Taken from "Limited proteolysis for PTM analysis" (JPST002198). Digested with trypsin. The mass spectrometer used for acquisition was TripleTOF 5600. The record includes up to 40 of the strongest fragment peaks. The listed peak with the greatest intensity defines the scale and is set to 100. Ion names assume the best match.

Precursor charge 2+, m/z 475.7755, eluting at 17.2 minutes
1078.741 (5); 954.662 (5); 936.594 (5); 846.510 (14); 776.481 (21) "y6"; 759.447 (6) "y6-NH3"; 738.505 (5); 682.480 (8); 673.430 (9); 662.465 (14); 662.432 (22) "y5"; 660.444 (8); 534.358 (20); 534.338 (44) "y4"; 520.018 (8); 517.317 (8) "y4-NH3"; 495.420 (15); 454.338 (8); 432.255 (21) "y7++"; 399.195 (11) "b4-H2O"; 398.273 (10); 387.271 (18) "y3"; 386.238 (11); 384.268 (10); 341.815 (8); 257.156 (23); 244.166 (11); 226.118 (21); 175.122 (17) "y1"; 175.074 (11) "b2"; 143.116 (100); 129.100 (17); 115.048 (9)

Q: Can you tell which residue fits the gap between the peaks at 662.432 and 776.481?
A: The peaks are 114.049 apart, matching asparagine (N) with residue mass 114.043.

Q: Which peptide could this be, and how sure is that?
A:
#1 SSNKFIVR (confidence 99%)

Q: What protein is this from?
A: Large ribosomal subunit protein uL2 (rplB, P9WHA5, Mycobacterium tuberculosis), residues 263 to 270.

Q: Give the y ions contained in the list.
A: y1, y3, y4, y5, y6 and y7.

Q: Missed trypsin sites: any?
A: The number of missed sites is 1: after K4.

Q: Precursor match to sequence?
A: A theoretical m/z of 475.7745 puts the error at +2.0 ppm.